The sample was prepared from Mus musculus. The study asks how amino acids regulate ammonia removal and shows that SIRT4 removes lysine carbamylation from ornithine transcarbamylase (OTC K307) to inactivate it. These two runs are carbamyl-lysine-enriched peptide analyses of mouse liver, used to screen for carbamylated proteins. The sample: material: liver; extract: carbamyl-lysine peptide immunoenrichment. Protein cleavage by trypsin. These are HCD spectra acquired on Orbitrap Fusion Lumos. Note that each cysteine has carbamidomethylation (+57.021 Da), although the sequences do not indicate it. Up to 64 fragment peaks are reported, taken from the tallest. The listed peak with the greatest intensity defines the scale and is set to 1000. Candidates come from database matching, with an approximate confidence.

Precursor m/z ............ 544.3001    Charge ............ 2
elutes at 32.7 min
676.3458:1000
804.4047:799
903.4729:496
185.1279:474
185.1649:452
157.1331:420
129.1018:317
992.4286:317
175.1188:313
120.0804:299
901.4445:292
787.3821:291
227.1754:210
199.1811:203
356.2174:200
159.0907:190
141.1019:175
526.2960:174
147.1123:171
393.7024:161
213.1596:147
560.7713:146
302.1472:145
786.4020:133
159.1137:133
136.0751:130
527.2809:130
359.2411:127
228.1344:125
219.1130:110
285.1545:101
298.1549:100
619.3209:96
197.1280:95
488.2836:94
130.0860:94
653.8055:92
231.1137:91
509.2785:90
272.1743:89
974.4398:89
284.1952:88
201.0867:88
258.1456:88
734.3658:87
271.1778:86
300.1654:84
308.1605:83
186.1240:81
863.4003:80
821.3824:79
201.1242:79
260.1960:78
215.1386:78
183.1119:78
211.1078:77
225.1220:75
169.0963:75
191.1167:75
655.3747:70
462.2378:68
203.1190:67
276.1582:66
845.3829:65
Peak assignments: 157.13 a2, 175.12 y1, 185.13 b2, 185.16 LV-CO internal, 201.09 EA internal, 213.16 LV internal, 228.13 VQ internal, 271.18 y2-NH3, 284.20 b3, 285.15 VQG internal, 359.24 y3, 393.70 y7-H2O²⁺, 488.28 y4, 619.32 y5, 676.35 y6, 787.38 y7-NH3, 804.40 y7, 903.47 y8
ID: ALVQGMEAIR - 99%
Modified residues: none
Molecular formula: C46H82N14O14S
Protein: Indoleamine 2,3-dioxygenase 2 (Ido2, Q8R0V5)
Location: 184-193
Organism: Mus musculus
Measured neutral mass: 1086.586 Da